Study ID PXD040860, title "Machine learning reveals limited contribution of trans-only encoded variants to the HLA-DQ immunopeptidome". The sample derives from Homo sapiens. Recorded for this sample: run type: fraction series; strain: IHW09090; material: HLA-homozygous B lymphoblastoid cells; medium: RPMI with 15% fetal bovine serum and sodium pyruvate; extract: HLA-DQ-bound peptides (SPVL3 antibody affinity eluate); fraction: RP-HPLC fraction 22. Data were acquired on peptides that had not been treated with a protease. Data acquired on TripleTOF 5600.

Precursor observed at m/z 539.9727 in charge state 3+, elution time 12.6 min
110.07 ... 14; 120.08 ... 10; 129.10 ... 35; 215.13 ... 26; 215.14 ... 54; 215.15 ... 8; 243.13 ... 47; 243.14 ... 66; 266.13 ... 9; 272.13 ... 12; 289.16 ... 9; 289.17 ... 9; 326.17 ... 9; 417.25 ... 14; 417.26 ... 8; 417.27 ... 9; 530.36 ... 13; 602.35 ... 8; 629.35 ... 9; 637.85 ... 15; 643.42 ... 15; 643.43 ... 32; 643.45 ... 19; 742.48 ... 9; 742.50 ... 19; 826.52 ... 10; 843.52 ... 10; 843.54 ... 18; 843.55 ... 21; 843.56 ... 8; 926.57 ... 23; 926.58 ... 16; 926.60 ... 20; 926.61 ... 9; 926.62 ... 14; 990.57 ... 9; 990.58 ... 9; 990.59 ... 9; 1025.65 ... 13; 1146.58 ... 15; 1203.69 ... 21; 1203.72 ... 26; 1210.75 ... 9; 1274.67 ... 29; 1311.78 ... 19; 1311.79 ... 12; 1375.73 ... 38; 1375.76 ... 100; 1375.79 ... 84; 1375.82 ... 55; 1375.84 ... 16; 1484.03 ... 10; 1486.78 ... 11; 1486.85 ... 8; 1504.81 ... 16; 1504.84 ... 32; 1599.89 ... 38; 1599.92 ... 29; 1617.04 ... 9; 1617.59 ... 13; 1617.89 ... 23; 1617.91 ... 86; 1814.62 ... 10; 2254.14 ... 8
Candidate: IETAGGVM(ox)TVLIKRN - 0.99
Modifications: oxidation on M8 | Monoisotopic mass: 1616.8920 Da | Matched intensity: 40% | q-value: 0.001 | Residues whose order the peaks leave open: G5-V7, R14-N15
Peaks accounted for:
289.16 y2 +RN
417.26 y3 +K
643.43 y5 +LI
742.50 y6 +V
843.54 y7 +T
990.58 y8 +M(ox)
1203.69 y11 +GGV
602.35 y11^2
637.85 y12^2 +A
1375.76 y13 +T
1504.81 y14 +E
243.14 b2 +IE
272.13 y2-17
826.52 y7-17
926.58 y8-64
1025.65 y9-64
629.35 y12-17^2
1311.78 y13-64
1486.78 y14-18
326.17 b3-18
215.14 a2
1617.91 parent